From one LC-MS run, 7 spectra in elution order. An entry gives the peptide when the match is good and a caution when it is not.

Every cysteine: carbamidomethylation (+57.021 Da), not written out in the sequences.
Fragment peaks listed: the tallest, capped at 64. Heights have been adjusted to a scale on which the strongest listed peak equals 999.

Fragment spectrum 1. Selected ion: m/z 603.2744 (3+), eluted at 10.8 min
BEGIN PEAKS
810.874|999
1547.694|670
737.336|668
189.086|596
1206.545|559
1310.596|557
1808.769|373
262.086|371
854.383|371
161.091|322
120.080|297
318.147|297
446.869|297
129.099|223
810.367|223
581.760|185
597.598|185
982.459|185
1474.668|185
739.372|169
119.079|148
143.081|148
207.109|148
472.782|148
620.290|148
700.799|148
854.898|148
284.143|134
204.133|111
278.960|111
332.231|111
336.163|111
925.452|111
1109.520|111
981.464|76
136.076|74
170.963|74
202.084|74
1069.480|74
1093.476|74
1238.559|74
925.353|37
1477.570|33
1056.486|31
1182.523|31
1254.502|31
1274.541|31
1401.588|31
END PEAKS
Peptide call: TSFYAEQGGQEYDKGK
Est. probability: 0.90
PTMs: none | Elemental formula: C79H114N20O29
Fragment matches:
BEGIN PEAKS
810.874|999 "unassigned"
1547.694|670 "unassigned"
737.336|668 "unassigned"
189.086|596 "b2"
1206.545|559 "unassigned"
1310.596|557 "unassigned"
1808.769|373 "unassigned"
262.086|371 "unassigned"
854.383|371 "unassigned"
161.091|322 "a2"
120.080|297 "immonium F"
318.147|297 "b3-H2O"
446.869|297 "unassigned"
129.099|223 "unassigned"
810.367|223 "y14++"
581.760|185 "unassigned"
597.598|185 "p-NH3+++"
982.459|185 "unassigned"
1474.668|185 "unassigned"
739.372|169 "y6"
119.079|148 "unassigned"
143.081|148 "unassigned"
207.109|148 "unassigned"
472.782|148 "unassigned"
620.290|148 "unassigned"
700.799|148 "unassigned"
854.898|148 "unassigned"
284.143|134 "unassigned"
204.133|111 "y2"
278.960|111 "unassigned"
332.231|111 "y3"
336.163|111 "unassigned"
925.452|111 "unassigned"
1109.520|111 "y10"
981.464|76 "y9"
136.076|74 "immonium Y"
170.963|74 "unassigned"
202.084|74 "unassigned"
1069.480|74 "unassigned"
1093.476|74 "unassigned"
1238.559|74 "y11"
925.353|37 "unassigned"
1477.570|33 "unassigned"
1056.486|31 "unassigned"
1182.523|31 "unassigned"
1254.502|31 "unassigned"
1274.541|31 "unassigned"
1401.588|31 "unassigned"
END PEAKS

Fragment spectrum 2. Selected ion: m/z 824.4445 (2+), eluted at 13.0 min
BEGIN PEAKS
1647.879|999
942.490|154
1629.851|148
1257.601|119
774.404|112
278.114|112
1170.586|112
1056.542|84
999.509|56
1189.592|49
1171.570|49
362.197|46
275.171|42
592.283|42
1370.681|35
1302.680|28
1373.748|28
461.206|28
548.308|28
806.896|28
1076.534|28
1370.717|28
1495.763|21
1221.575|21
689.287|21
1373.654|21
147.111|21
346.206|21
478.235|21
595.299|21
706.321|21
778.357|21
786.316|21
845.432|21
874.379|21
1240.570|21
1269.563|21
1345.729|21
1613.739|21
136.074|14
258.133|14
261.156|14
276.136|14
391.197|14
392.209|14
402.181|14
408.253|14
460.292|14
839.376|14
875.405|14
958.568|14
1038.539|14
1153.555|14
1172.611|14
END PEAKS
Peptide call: QFSGNRPTTSILAQK
Est. probability: 0.90
PTMs: none | Elemental formula: C71H118N22O23
Fragment matches:
BEGIN PEAKS
1647.879|999 "p"
942.490|154 "unassigned"
1629.851|148 "unassigned"
1257.601|119 "unassigned"
774.404|112 "unassigned"
278.114|112 "unassigned"
1170.586|112 "unassigned"
1056.542|84 "unassigned"
999.509|56 "unassigned"
1189.592|49 "b11"
1171.570|49 "b11-H2O"
362.197|46 "unassigned"
275.171|42 "y2"
592.283|42 "unassigned"
1370.681|35 "unassigned"
1302.680|28 "b12"
1373.748|28 "unassigned"
461.206|28 "unassigned"
548.308|28 "unassigned"
806.896|28 "unassigned"
1076.534|28 "unassigned"
1370.717|28 "unassigned"
1495.763|21 "unassigned"
1221.575|21 "unassigned"
689.287|21 "unassigned"
1373.654|21 "unassigned"
147.111|21 "y1"
346.206|21 "y3"
478.235|21 "unassigned"
595.299|21 "b11++"
706.321|21 "unassigned"
778.357|21 "unassigned"
786.316|21 "unassigned"
845.432|21 "unassigned"
874.379|21 "unassigned"
1240.570|21 "unassigned"
1269.563|21 "unassigned"
1345.729|21 "unassigned"
1613.739|21 "unassigned"
136.074|14 "unassigned"
258.133|14 "unassigned"
261.156|14 "unassigned"
276.136|14 "b2"
391.197|14 "unassigned"
392.209|14 "unassigned"
402.181|14 "b4-H2O"
408.253|14 "unassigned"
460.292|14 "unassigned"
839.376|14 "unassigned"
875.405|14 "unassigned"
958.568|14 "y9"
1038.539|14 "unassigned"
1153.555|14 "unassigned"
1172.611|14 "unassigned"
END PEAKS

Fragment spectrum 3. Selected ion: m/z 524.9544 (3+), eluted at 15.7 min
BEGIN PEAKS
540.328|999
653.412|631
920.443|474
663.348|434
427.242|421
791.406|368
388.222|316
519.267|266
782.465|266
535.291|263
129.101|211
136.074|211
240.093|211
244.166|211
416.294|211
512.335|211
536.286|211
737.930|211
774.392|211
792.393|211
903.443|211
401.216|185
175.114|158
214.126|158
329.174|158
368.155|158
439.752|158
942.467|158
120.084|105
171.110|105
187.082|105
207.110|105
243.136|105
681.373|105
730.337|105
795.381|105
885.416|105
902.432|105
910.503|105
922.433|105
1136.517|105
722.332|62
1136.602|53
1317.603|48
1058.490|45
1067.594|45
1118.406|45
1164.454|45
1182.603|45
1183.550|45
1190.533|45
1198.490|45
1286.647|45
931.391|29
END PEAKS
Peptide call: GRNVLIEQQFGSPK
Est. probability: 0.99
PTMs: none | Elemental formula: C69H113N21O21
Fragment matches:
BEGIN PEAKS
540.328|999 "b5"
653.412|631 "b6"
920.443|474 "y8"
663.348|434 "y6"
427.242|421 "b4"
791.406|368 "y7"
388.222|316 "y4"
519.267|266 "unassigned"
782.465|266 "b7"
535.291|263 "y5"
129.101|211 "y1-H2O"
136.074|211 "unassigned"
240.093|211 "unassigned"
244.166|211 "y2"
416.294|211 "unassigned"
512.335|211 "a5"
536.286|211 "unassigned"
737.930|211 "unassigned"
774.392|211 "y7-NH3"
792.393|211 "unassigned"
903.443|211 "unassigned"
401.216|185 "unassigned"
175.114|158 "unassigned"
214.126|158 "b2"
329.174|158 "unassigned"
368.155|158 "unassigned"
439.752|158 "unassigned"
942.467|158 "unassigned"
120.084|105 "unassigned"
171.110|105 "unassigned"
187.082|105 "unassigned"
207.110|105 "unassigned"
243.136|105 "internal IE"
681.373|105 "unassigned"
730.337|105 "unassigned"
795.381|105 "unassigned"
885.416|105 "unassigned"
902.432|105 "y8-H2O"
910.503|105 "b8"
922.433|105 "unassigned"
1136.517|105 "unassigned"
722.332|62 "unassigned"
1136.602|53 "unassigned"
1317.603|48 "unassigned"
1058.490|45 "unassigned"
1067.594|45 "unassigned"
1118.406|45 "unassigned"
1164.454|45 "unassigned"
1182.603|45 "unassigned"
1183.550|45 "unassigned"
1190.533|45 "unassigned"
1198.490|45 "unassigned"
1286.647|45 "unassigned"
931.391|29 "unassigned"
END PEAKS

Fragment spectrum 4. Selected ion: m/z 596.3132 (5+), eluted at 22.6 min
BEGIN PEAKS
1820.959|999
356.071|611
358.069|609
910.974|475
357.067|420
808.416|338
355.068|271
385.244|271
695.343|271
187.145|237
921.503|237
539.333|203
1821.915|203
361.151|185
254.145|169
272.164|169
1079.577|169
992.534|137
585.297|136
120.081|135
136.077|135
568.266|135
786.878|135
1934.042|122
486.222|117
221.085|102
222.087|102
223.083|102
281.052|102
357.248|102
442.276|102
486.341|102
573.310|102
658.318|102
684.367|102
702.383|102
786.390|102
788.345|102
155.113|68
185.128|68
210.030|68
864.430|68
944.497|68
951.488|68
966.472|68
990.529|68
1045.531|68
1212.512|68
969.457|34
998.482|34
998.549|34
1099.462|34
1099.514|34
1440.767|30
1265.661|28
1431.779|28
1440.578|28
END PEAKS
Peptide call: LSNGNVVSCLIPGEGHNLQEHHVVLVR
Est. probability: 0.90
PTMs: only the fixed ones | Elemental formula: C128H209N41O39S
Fragment matches:
BEGIN PEAKS
1820.959|999 "y16"
356.071|611 "unassigned"
358.069|609 "unassigned"
910.974|475 "y16++"
357.067|420 "unassigned"
808.416|338 "unassigned"
355.068|271 "unassigned"
385.244|271 "unassigned"
695.343|271 "unassigned"
187.145|237 "unassigned"
921.503|237 "unassigned"
539.333|203 "unassigned"
1821.915|203 "unassigned"
361.151|185 "internal SCL"
254.145|169 "unassigned"
272.164|169 "unassigned"
1079.577|169 "unassigned"
992.534|137 "unassigned"
585.297|136 "b6"
120.081|135 "unassigned"
136.077|135 "unassigned"
568.266|135 "b6-NH3"
786.878|135 "unassigned"
1934.042|122 "y17"
486.222|117 "b5"
221.085|102 "unassigned"
222.087|102 "unassigned"
223.083|102 "unassigned"
281.052|102 "unassigned"
357.248|102 "unassigned"
442.276|102 "unassigned"
486.341|102 "y4"
573.310|102 "unassigned"
658.318|102 "unassigned"
684.367|102 "b7"
702.383|102 "unassigned"
786.390|102 "unassigned"
788.345|102 "unassigned"
155.113|68 "unassigned"
185.128|68 "unassigned"
210.030|68 "unassigned"
864.430|68 "b24+++"
944.497|68 "unassigned"
951.488|68 "unassigned"
966.472|68 "unassigned"
990.529|68 "unassigned"
1045.531|68 "unassigned"
1212.512|68 "unassigned"
969.457|34 "unassigned"
998.482|34 "unassigned"
998.549|34 "unassigned"
1099.462|34 "unassigned"
1099.514|34 "unassigned"
1440.767|30 "unassigned"
1265.661|28 "unassigned"
1431.779|28 "unassigned"
1440.578|28 "unassigned"
END PEAKS
Likely co-fragmented peptide: ISALIYEEVR (2+, m/z 596.83): b4 385.244, y6 808.416, y7 921.503, y8 992.534, y9 1079.577

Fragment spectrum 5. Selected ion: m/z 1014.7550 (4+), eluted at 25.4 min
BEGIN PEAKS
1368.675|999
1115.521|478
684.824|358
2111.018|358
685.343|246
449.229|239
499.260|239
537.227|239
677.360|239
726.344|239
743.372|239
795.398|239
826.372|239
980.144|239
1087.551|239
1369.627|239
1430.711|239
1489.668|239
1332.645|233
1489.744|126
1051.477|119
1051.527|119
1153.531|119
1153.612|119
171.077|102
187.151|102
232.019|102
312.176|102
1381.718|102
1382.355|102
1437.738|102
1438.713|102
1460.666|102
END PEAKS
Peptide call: IVQEQVKTDENGYILTNPGTAETSVPGVFAAGDVQDHR
Est. probability: 0.60
Not ruled out: other, 0.40
Fragment matches:
BEGIN PEAKS
1368.675|999 "y13"
1115.521|478 "y10"
684.824|358 "y13++"
2111.018|358 "y21"
685.343|246 "unassigned"
449.229|239 "unassigned"
499.260|239 "unassigned"
537.227|239 "unassigned"
677.360|239 "unassigned"
726.344|239 "unassigned"
743.372|239 "unassigned"
795.398|239 "unassigned"
826.372|239 "y7"
980.144|239 "unassigned"
1087.551|239 "unassigned"
1369.627|239 "unassigned"
1430.711|239 "unassigned"
1489.668|239 "unassigned"
1332.645|233 "unassigned"
1489.744|126 "unassigned"
1051.477|119 "unassigned"
1051.527|119 "unassigned"
1153.531|119 "unassigned"
1153.612|119 "unassigned"
171.077|102 "unassigned"
187.151|102 "unassigned"
232.019|102 "unassigned"
312.176|102 "y2"
1381.718|102 "unassigned"
1382.355|102 "unassigned"
1437.738|102 "unassigned"
1438.713|102 "unassigned"
1460.666|102 "unassigned"
END PEAKS

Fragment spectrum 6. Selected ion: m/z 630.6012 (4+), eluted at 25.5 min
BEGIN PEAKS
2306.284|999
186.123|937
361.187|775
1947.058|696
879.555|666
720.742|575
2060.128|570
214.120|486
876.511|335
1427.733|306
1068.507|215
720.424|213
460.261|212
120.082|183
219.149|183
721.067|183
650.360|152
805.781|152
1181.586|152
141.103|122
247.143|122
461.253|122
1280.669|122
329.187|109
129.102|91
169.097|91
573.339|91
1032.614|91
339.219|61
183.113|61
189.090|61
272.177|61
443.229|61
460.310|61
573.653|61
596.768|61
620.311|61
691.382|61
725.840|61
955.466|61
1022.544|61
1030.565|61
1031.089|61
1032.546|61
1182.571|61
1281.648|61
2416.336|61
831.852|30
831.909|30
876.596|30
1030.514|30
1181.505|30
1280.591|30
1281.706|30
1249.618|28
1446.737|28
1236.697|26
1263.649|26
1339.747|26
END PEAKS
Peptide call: NVFVIGATNRPDQIDPALLRPGR
Est. probability: 0.80
Not ruled out: NVFVIGATNRPDQIDPAILRPGR, 0.10
Fragment matches under the best match:
BEGIN PEAKS
2306.284|999 "y21"
186.123|937 "a2"
361.187|775 "b3"
1947.058|696 "y18"
879.555|666 "y8"
720.742|575 "unassigned"
2060.128|570 "y19"
214.120|486 "b2"
876.511|335 "unassigned"
1427.733|306 "unassigned"
1068.507|215 "unassigned"
720.424|213 "unassigned"
460.261|212 "b4"
120.082|183 "immonium F"
219.149|183 "internal VF-CO"
721.067|183 "unassigned"
650.360|152 "unassigned"
805.781|152 "unassigned"
1181.586|152 "unassigned"
141.103|122 "internal PA-CO"
247.143|122 "internal VF"
461.253|122 "unassigned"
1280.669|122 "unassigned"
329.187|109 "y3"
129.102|91 "unassigned"
169.097|91 "internal PA"
573.339|91 "b5"
1032.614|91 "unassigned"
339.219|61 "unassigned"
183.113|61 "unassigned"
189.090|61 "unassigned"
272.177|61 "unassigned"
443.229|61 "b4-NH3"
460.310|61 "unassigned"
573.653|61 "unassigned"
596.768|61 "unassigned"
620.311|61 "unassigned"
691.382|61 "unassigned"
725.840|61 "unassigned"
955.466|61 "unassigned"
1022.544|61 "unassigned"
1030.565|61 "y19++"
1031.089|61 "unassigned"
1032.546|61 "unassigned"
1182.571|61 "unassigned"
1281.648|61 "unassigned"
2416.336|61 "unassigned"
831.852|30 "unassigned"
831.909|30 "unassigned"
876.596|30 "unassigned"
1030.514|30 "unassigned"
1181.505|30 "unassigned"
1280.591|30 "unassigned"
1281.706|30 "unassigned"
1249.618|28 "unassigned"
1446.737|28 "unassigned"
1236.697|26 "unassigned"
1263.649|26 "unassigned"
1339.747|26 "unassigned"
END PEAKS

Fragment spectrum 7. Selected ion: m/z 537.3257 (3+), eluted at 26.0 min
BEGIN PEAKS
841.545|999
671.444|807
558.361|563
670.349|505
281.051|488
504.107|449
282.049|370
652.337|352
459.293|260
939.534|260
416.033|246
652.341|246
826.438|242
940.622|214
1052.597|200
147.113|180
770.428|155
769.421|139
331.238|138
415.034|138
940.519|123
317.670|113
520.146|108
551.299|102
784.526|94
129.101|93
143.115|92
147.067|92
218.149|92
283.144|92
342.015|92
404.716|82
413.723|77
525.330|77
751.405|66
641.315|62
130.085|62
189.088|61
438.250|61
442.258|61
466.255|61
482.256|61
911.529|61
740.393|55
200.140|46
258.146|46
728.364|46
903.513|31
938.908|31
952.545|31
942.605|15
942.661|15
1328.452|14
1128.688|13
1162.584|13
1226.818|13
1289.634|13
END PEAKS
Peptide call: KAPGQSTVGLLVQLAK
Est. probability: 0.99
PTMs: none | Elemental formula: C72H128N20O21
Fragment matches:
BEGIN PEAKS
841.545|999 "y8"
671.444|807 "y6"
558.361|563 "y5"
670.349|505 "b7"
281.051|488 "unassigned"
504.107|449 "unassigned"
282.049|370 "unassigned"
652.337|352 "unassigned"
459.293|260 "y4"
939.534|260 "b10"
416.033|246 "unassigned"
652.341|246 "b7-H2O"
826.438|242 "b9"
940.622|214 "y9"
1052.597|200 "b11"
147.113|180 "y1"
770.428|155 "unassigned"
769.421|139 "b8"
331.238|138 "y3"
415.034|138 "unassigned"
940.519|123 "unassigned"
317.670|113 "unassigned"
520.146|108 "unassigned"
551.299|102 "b6-H2O"
784.526|94 "y7"
129.101|93 "y1-H2O"
143.115|92 "unassigned"
147.067|92 "unassigned"
218.149|92 "y2"
283.144|92 "unassigned"
342.015|92 "unassigned"
404.716|82 "b9-H2O++"
413.723|77 "b9++"
525.330|77 "unassigned"
751.405|66 "b8-H2O"
641.315|62 "unassigned"
130.085|62 "y1-NH3"
189.088|61 "internal ST"
438.250|61 "unassigned"
442.258|61 "y4-NH3"
466.255|61 "unassigned"
482.256|61 "unassigned"
911.529|61 "a10"
740.393|55 "unassigned"
200.140|46 "b2"
258.146|46 "internal TVG"
728.364|46 "unassigned"
903.513|31 "unassigned"
938.908|31 "unassigned"
952.545|31 "unassigned"
942.605|15 "unassigned"
942.661|15 "unassigned"
1328.452|14 "unassigned"
1128.688|13 "y11"
1162.584|13 "unassigned"
1226.818|13 "unassigned"
1289.634|13 "unassigned"
END PEAKS

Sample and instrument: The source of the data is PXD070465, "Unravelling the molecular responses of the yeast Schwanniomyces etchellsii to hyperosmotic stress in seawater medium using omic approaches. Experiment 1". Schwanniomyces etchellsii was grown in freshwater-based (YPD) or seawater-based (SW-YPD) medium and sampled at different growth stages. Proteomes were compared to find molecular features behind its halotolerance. The peptides come from proteins digested with trypsin. MS/MS acquired on TripleTOF 6600+.